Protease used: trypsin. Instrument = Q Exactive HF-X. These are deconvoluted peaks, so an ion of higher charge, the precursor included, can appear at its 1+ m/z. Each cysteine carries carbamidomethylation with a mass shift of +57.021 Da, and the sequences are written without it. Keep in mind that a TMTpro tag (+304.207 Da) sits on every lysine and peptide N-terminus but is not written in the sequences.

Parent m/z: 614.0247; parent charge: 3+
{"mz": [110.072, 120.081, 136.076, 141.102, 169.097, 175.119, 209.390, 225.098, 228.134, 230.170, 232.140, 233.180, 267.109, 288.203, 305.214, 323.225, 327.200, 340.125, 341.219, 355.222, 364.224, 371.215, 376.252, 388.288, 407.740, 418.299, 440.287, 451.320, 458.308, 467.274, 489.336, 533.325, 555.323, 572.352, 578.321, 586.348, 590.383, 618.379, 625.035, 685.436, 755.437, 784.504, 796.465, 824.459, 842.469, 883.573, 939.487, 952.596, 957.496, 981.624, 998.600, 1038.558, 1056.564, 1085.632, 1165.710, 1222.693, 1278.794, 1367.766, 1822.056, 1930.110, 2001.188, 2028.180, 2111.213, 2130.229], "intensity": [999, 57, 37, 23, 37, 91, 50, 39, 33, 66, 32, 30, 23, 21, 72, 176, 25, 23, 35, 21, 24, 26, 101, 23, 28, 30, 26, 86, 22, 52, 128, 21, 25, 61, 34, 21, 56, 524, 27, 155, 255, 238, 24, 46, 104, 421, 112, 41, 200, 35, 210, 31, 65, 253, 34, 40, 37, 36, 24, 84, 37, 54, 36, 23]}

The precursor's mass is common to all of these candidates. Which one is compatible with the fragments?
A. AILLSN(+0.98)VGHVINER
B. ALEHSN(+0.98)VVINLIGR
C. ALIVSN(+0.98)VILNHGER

Answer: B, ALEHSN(+0.98)VVINLIGR. Matched b and y ions stand at 3 for A, 18 for B and 3 for C.

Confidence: firm, 99%
Interpreted peaks:
mz,ion
110.07,Imm-H
618.38,b(3)
883.57,y(8)
755.44,b(4)
1085.63,y(10)
784.50,y(7)
998.60,y(9)
957.50,b(6)
685.44,y(6)
489.34,b(2)
939.49,b(6)-H2O
842.47,b(5)
376.25,b(1)
175.12,y(1)
305.21,intact tag
1056.56,b(7)
572.35,y(5)
590.38,a(3)
824.46,b(5)-H2O
1222.69,y(11)
225.10,internal HS
341.22,internal INL
578.32,b(8)²⁺
228.13,internal IN
232.14,y(2)
1038.56,b(7)-H2O
440.29,internal VINL
327.20,internal VIN
555.32,y(5)-NH3
267.11,internal EH
340.13,internal HSN(+0.98)
458.31,y(4)